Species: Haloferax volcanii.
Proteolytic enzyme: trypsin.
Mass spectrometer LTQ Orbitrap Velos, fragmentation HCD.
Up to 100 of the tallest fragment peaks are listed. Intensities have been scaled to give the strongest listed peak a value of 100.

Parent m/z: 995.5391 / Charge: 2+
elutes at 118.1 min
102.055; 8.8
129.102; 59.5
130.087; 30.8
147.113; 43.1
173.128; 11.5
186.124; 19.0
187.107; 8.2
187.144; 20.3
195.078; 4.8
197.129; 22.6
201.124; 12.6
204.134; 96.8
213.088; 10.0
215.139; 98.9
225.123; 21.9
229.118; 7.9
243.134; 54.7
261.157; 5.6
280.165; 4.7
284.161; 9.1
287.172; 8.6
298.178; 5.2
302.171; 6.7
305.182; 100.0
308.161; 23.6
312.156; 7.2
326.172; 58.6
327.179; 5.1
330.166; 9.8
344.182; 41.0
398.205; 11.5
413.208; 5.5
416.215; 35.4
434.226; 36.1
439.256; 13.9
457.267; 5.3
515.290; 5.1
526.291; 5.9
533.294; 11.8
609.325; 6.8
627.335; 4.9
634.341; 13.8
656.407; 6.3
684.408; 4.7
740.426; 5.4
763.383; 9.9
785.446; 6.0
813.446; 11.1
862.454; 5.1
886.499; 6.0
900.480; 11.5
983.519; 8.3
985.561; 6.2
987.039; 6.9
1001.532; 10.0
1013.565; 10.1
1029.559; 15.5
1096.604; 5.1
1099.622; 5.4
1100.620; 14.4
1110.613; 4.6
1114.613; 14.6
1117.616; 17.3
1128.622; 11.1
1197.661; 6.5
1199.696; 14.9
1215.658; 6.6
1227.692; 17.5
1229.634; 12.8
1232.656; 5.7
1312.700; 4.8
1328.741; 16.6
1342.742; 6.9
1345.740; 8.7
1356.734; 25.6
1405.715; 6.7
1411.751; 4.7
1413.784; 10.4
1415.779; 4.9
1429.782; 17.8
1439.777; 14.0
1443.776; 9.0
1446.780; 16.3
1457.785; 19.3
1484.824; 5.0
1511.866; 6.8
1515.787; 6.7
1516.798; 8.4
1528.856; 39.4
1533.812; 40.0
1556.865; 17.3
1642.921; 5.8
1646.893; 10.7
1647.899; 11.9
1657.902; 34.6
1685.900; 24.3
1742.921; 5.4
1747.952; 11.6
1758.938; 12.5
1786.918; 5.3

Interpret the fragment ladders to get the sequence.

Precursor m/z 995.5391 at 2+ works out to 1989.064 Da neutral mass.

The y-ion series, read from the C-terminus, with a start of 19.018 (water plus a proton):
y1 147.113: +128.095 = K
y2 204.134: +57.021 = G
y3 305.182: +101.048 = T
y4 434.226: +129.044 = E
y5 533.294: +99.068 = V
y6 634.341: +101.047 = T
y7 763.383: +129.042 = E
y8 862.454: +99.071 = V
y10 1117.616: +255.162 = perhaps R + V (order unknown)
y11 1232.656: +115.040 = D
y12 1345.740: +113.084 = L/I
y13 1446.780: +101.040 = T
y14 1533.812: +87.032 = S
y15 1646.893: +113.081 = L/I
y16 1747.952: +101.059 = T
Step from the final y ion to the whole peptide (MH+): 242.12 = perhaps E + L/I, or K + N, or N + Q (order unknown)

In the b series, reading runs from the N-terminus and begins at a proton (1.007):
b2 243.134: +242.127 = perhaps E + L/I, or K + N (order unknown)
b3 344.182: +101.048 = T
b4 457.267: +113.085 = L/I
b? 1029.559: +572.292 = an unresolved gap
b? 1128.622: +99.063 = V
b? 1227.692: +99.070 = V
b? 1356.734: +129.042 = E
b? 1457.785: +101.051 = T
b? 1556.865: +99.080 = V
b? 1685.900: +129.035 = E
Subtracting water and the last b ion from MH+: 286.16 = an unresolved gap

The complement of y 1117.616 lies 156.10 from b 1029.559: R

Together the steps give [gap 242.127]TLSTLDRVVETVETGK, with each open stretch written as its mass. I and L are not distinguished.

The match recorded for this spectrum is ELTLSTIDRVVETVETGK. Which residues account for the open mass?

242.127 Da is EL, whose residues add up to 242.127.
Whole peptide: calculated 1989.063 Da, measured 1989.064.

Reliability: confident, 99%
Peak labels: a1 (102.06), y1-H2O (129.10), y1-NH3 (130.09), y1 (147.11), int(LS-CO) (173.13), y2-H2O (186.12), y2-NH3 (187.11), int(LS) (201.12), y2 (204.13), a2 (215.14), b2-H2O (225.12), int(ID) (229.12), b2 (243.13), int(TLS-H2O) (284.16), y3-H2O (287.17), int(TLS) (302.17), y3 (305.18), int(TID-H2O) (312.16), b3-H2O (326.17), int(TID) (330.17), b3 (344.18), y4-H2O (416.22), y4 (434.23), b4-H2O (439.26), b4 (457.27), b5-H2O (526.29), y5 (533.29), b6-H2O (627.34), y6 (634.34), b7-H2O (740.43), y7 (763.38), y8 (862.45), b9 (1029.56), y10-H2O (1099.62), b10-H2O (1110.61), y10 (1117.62), b10 (1128.62), a11 (1199.70), b11 (1227.69), y11 (1232.66), a12 (1328.74), y12 (1345.74), b12 (1356.73), b13-H2O (1439.78), y13 (1446.78), b13 (1457.79), y14-NH3 (1516.80), a14 (1528.86), y14 (1533.81), b14 (1556.87), y15 (1646.89), y15 isotope (1647.90), a15 (1657.90), b15 (1685.90), y16 (1747.95)